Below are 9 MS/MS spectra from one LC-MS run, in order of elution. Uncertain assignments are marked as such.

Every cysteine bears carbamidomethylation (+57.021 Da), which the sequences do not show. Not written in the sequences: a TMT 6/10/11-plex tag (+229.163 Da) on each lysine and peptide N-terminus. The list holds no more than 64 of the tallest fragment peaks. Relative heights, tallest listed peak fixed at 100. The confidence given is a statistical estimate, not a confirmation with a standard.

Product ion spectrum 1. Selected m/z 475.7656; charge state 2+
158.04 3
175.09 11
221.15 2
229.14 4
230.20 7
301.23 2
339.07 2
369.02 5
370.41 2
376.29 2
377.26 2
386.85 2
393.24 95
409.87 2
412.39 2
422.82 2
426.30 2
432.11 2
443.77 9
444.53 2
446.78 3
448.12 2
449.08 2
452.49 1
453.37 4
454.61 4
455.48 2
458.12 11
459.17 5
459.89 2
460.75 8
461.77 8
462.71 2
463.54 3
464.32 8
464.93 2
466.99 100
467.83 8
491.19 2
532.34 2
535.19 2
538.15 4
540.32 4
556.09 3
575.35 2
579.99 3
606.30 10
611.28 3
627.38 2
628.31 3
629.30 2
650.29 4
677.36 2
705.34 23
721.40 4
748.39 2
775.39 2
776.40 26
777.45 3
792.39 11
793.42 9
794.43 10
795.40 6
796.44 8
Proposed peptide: not identified
Measured neutral mass: 949.517 Da

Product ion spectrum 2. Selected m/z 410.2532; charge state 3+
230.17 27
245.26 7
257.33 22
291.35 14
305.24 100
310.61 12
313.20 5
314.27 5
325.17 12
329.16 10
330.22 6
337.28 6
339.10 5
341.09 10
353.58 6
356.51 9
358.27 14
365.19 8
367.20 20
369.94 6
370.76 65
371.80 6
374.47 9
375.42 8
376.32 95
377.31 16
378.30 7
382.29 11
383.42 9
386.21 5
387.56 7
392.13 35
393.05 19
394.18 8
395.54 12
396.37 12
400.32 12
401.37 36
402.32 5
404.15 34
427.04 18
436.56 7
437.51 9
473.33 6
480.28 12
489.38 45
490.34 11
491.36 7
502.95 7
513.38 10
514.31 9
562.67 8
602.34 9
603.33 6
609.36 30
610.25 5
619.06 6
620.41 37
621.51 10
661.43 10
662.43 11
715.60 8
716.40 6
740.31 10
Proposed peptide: unidentified
Measured neutral mass: 1227.738 Da

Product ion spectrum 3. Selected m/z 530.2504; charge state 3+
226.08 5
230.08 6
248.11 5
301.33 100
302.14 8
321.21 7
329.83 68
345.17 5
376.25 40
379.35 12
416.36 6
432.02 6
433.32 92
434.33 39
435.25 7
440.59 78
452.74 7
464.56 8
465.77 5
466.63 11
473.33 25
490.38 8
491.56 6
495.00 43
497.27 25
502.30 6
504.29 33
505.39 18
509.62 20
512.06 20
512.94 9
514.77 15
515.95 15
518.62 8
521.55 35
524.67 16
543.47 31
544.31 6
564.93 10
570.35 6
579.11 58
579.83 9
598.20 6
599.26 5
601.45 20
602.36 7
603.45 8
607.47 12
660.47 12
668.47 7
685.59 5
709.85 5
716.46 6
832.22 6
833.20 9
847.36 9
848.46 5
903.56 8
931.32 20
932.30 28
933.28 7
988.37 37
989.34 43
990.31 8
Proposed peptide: not identified
Measured neutral mass: 1587.729 Da

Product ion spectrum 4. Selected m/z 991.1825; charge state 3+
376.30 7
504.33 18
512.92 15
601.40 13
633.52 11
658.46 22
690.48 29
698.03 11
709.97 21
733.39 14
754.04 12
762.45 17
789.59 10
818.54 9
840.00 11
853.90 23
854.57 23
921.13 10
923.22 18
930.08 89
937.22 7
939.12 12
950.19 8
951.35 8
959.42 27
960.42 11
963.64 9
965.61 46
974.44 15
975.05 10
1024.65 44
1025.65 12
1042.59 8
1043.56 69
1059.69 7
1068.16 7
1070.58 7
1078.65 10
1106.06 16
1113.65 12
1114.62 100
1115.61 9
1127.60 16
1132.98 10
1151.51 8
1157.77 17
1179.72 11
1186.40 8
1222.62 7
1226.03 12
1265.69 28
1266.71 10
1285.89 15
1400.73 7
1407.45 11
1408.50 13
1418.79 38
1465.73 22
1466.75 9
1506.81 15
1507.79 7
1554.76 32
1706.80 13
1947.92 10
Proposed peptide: no reliable match
Measured neutral mass: 2970.526 Da

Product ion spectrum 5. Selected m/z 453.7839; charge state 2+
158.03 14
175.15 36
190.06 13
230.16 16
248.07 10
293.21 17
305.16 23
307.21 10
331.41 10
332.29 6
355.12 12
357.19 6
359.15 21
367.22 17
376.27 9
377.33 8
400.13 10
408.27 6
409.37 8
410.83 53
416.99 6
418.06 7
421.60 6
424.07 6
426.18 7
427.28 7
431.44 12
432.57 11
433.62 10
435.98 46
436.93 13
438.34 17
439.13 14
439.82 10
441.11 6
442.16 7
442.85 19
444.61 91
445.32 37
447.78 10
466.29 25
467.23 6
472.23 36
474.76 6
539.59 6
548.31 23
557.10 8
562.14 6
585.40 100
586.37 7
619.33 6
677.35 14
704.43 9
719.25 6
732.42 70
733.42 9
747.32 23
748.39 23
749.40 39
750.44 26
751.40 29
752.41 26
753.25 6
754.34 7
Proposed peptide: no peptide assigned
Measured neutral mass: 905.553 Da

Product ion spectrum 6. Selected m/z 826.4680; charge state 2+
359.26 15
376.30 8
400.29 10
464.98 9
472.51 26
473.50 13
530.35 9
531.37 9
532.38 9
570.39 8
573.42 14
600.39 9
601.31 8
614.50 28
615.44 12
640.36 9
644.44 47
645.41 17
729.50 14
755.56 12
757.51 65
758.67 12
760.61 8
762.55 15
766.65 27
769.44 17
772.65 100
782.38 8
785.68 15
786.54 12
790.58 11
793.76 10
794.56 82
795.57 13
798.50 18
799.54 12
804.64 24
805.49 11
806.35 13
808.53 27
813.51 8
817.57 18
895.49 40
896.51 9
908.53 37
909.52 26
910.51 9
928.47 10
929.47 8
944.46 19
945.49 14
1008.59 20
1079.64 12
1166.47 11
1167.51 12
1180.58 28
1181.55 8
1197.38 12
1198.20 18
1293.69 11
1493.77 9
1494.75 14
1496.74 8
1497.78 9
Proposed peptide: none found
Measured neutral mass: 1650.921 Da

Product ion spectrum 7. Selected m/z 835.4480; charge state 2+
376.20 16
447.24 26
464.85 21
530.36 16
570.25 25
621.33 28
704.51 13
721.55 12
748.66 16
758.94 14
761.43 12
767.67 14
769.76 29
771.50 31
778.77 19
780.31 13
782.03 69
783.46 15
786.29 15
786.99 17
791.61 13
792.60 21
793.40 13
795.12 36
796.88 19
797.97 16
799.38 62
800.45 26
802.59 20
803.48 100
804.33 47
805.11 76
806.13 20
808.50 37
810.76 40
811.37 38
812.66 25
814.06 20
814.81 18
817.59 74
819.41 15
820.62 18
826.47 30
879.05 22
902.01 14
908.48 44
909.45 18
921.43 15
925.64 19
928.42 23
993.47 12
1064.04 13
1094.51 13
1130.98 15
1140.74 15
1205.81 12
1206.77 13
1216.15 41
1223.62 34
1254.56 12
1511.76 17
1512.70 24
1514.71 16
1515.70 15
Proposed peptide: unknown
Measured neutral mass: 1668.881 Da

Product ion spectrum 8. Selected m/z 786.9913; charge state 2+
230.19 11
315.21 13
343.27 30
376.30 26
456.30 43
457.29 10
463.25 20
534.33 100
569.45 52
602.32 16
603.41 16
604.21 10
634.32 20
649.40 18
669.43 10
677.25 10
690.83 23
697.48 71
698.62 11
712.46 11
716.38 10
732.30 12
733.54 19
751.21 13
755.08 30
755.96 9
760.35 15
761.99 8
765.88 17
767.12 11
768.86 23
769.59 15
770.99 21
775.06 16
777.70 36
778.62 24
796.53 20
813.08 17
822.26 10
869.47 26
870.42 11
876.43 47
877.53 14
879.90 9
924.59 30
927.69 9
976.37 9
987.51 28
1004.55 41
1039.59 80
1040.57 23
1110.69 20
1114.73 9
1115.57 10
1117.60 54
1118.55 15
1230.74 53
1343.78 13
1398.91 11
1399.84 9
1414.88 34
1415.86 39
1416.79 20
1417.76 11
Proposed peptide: unknown
Measured neutral mass: 1571.968 Da

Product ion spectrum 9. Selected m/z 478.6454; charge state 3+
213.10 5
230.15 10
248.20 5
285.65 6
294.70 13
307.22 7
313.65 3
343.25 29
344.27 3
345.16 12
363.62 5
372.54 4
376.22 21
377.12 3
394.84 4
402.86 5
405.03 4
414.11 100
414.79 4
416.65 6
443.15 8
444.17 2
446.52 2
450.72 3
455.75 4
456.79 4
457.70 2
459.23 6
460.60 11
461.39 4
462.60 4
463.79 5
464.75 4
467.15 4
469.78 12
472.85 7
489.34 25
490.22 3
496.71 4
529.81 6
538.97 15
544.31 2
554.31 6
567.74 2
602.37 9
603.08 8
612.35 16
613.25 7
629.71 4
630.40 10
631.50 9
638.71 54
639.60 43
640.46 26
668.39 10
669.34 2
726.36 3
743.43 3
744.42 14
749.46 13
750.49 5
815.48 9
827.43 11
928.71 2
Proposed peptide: ALRDFLLK (prob. 95%)
Matched intensity: 35%; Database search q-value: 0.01; Measured neutral mass: 1432.914 Da
Fragment matches: 376.22 [y1+], 489.34 [y2+], 602.37 [y3+], 749.46 [y4+], 414.11 [b2+], 343.25 [b4++], 416.65 [b5++], 529.81 [b7++], 668.39 [b4-NH3+], 377.12 [y1+ isotope], 490.22 [y2+ isotope], 669.34 [b4-NH3+ isotope], 750.49 [y4+ isotope]

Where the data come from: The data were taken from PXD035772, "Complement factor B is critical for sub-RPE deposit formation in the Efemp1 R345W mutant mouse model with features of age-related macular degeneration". Organism(s): Mus musculus. The study tests whether alternative complement pathway factor B (Cfb) is needed for sub-RPE deposit formation in Efemp1 R345W knock-in mice, a model with features of age-related macular degeneration. Eye proteomes from aged mice of different genotypes were compared by TMT11 multiplexed quantitative proteomics. All runs are fractions of one pooled labelled sample. The proteins were cleaved with trypsin. The spectra come from Orbitrap Fusion Lumos, and fragmentation was by CID. Fragment tolerance: 0.5 m/z.